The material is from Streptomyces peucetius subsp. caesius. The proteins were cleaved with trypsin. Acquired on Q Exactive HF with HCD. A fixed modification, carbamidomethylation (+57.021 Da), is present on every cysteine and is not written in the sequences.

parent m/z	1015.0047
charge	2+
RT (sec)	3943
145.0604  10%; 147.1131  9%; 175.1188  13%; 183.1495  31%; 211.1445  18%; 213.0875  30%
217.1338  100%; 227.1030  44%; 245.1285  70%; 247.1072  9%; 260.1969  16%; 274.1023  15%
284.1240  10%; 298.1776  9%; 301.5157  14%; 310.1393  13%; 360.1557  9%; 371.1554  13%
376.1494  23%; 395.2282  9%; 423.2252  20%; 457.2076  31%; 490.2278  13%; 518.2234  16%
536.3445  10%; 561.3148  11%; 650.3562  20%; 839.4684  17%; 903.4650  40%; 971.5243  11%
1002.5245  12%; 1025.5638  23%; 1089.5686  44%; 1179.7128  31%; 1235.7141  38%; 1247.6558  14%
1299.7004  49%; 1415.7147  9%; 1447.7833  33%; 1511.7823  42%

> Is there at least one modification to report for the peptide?
Yes, namely oxidation on M14.

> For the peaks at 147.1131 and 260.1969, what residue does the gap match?
Gap 113.0838: leucine or isoleucine (L/I), residue mass 113.0841.

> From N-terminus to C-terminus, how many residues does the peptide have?
18 residues.

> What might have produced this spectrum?
SGEPFPDPISVGYM(+15.99)YILK, 99%

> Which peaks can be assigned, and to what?
y1 at 147.11, y2 at 260.20, y4 at 536.34, y7 at 903.47, y8 at 1002.52, y9 at 1089.57, y11 at 1299.70, y11++ at 650.36, y13 at 1511.78, b2 at 145.06, b3 at 274.10, b4 at 371.16, b5 at 518.22, y7-CH4SO at 839.47, y9-CH4SO at 1025.56, y13-CH4SO at 1447.78, a5 at 490.23, internal-GEP at 284.12, internal-PIS at 298.18, internal-PDP at 310.14, internal-FPD at 360.16, internal-PDPI at 423.23, internal-PFPD at 457.21

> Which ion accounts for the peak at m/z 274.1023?
Identity of m/z 274.1023: b3 - the first 3 residues (SGE), charge 1+.

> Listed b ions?
b2, b3, b4 and b5.